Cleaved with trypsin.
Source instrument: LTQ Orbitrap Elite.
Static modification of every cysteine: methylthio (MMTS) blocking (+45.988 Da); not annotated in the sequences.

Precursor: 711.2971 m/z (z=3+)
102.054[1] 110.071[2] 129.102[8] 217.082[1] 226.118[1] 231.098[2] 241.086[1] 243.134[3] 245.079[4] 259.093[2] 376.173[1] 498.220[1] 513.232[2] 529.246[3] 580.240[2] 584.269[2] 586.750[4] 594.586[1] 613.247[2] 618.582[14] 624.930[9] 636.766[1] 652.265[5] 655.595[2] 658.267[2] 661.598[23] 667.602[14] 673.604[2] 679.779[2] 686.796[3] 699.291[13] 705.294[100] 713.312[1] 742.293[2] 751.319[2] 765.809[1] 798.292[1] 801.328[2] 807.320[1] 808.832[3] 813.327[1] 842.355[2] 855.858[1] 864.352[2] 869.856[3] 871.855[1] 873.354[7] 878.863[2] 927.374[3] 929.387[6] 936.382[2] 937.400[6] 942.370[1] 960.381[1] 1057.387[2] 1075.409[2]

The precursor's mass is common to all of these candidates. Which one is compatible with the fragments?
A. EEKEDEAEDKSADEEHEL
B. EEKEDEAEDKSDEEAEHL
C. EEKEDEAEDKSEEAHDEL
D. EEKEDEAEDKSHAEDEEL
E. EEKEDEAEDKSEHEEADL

The answer is C. Matched b and y ions by option: 13 for A, 12 for B, 17 for C, 15 for D and 13 for E.

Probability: 0.99
Fragment assignments: y3 376.173 | y4 513.232 | y5 584.269 | y6 713.312 | y7 842.355 | y8 929.387 | y9++ 529.246 | y12++ 686.796 | y13++ 751.319 | y14++ 808.832 | y15++ 873.354 | y16++ 937.400 | b2 259.093 | b8 960.381 | b9 1075.409 | b15++ 878.863 | b16++ 936.382 | y2-H2O 243.134 | y15-H2O++ 864.352 | b4-H2O 498.220 | b5-H2O 613.247 | b6-H2O 742.293 | b7-H2O 813.327 | b8-H2O 942.370 | b11-H2O++ 636.766 | b13-H2O++ 765.809 | b14-H2O++ 801.328 | b15-H2O++ 869.856 | b16-H2O++ 927.374 | a1 102.054 | a2 231.098 | prec-H2O+++ 705.294 | SE internal 217.082 | ED internal 245.079 | H immonium 110.071